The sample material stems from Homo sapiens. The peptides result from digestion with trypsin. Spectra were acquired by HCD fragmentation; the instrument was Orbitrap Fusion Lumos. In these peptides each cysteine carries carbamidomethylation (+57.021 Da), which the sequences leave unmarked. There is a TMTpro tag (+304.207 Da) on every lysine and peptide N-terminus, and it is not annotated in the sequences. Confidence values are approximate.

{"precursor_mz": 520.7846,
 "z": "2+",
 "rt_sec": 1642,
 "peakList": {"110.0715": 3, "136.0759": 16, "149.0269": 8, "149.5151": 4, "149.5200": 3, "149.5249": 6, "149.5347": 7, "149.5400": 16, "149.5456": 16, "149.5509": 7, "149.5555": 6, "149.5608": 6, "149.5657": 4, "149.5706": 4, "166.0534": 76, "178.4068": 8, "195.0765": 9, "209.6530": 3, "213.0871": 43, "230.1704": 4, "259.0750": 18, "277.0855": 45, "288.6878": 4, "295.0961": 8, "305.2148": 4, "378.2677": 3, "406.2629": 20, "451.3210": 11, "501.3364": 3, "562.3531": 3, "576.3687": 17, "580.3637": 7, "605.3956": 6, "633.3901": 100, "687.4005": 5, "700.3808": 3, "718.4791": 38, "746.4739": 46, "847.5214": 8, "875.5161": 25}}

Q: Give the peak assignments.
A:
166.0534 → y1
277.0855 → y2-H2O
295.0961 → y2
305.2148 → whole tag
378.2677 → a1
406.2629 → b1
501.3364 → b2-H2O
576.3687 → b3
605.3956 → a4
633.3901 → b4
718.4791 → a5
746.4739 → b5
847.5214 → a6
875.5161 → b6

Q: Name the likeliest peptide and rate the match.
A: TLGGLEM(ox)
Match confidence: 0.99

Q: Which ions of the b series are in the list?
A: b1, b3, b4, b5 and b6.